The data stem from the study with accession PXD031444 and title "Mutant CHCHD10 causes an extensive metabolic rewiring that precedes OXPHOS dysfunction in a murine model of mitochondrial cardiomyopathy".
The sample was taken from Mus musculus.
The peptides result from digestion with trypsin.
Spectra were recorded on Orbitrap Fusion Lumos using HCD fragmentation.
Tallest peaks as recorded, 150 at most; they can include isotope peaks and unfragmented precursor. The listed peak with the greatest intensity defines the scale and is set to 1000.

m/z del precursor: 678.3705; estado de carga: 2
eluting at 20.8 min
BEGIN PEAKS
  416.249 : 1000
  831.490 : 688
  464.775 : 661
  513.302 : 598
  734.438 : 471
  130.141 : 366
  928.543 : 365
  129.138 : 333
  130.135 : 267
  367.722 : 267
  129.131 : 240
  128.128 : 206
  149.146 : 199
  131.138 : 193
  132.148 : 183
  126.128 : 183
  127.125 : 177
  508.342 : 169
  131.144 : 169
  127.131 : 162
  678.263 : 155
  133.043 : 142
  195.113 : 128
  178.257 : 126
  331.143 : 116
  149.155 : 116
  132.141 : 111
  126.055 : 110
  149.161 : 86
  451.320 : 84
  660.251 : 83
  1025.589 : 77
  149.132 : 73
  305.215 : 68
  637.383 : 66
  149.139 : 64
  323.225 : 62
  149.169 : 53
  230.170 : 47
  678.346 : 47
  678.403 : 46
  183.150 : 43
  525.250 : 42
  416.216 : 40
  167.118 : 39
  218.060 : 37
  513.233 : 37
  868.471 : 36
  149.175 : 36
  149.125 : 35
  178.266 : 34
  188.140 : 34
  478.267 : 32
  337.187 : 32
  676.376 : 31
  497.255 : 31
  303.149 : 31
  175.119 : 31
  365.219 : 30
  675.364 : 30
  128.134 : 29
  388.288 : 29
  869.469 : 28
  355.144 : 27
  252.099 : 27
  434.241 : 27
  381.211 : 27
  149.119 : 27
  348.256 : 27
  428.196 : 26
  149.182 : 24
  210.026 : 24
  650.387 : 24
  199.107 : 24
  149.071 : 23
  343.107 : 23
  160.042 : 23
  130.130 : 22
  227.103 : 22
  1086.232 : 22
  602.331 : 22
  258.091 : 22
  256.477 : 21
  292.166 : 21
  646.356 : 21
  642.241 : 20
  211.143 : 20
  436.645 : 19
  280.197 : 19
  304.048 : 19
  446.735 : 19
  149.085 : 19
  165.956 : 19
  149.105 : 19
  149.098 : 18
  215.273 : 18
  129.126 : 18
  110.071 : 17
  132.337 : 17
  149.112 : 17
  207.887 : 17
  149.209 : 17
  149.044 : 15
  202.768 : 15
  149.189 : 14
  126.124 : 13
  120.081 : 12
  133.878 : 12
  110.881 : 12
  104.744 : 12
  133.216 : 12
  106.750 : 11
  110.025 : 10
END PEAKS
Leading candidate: LGC(+57.02)PPPPEGK(+304.21)
Est. probability: 99%
Mods: carbamidomethylation on C3 and a TMTpro tag on K10
Formula: C54[13C]7H99N13[15N]2O17S
Calculated mass: 1354.7240 Da
Precursor mass error: +1.8 ppm
Share of listed intensity explained: 73%
Source protein: Histidine-rich glycoprotein (Hrg, Q9ESB3)
Order not shown by the fragments: L1-C3
Ion assignments: 126.124 [reporter], 126.128 [reporter], 127.125 [reporter], 127.131 [reporter], 128.128 [reporter], 128.134 [reporter], 129.126 [reporter], 129.131 [reporter], 129.138 [reporter], 130.130 [reporter], 130.135 [reporter], 130.141 [reporter], 131.138 [reporter], 131.144 [reporter], 132.141 [reporter], 132.148 [reporter], 133.043 [immonium C(cam)], 167.118 [internal PP-CO], 195.113 [internal PP], 199.107 [internal PE-CO], 218.060 [internal GC(+57.02)], 227.103 [internal PE], 258.091 [internal C(+57.02)P], 292.166 [internal PPP], 303.149 [a3], 305.215 [whole tag], 331.143 [b3], 355.144 [internal C(+57.02)PP], 416.249 [y5²⁺], 428.196 [b4], 451.320 [y1], 464.775 [y6²⁺], 497.255 [a5], 508.342 [y2], 513.302 [y7²⁺], 525.250 [b5], 637.383 [y3], 734.438 [y4], 831.490 [y5], 928.543 [y6], 1025.589 [y7]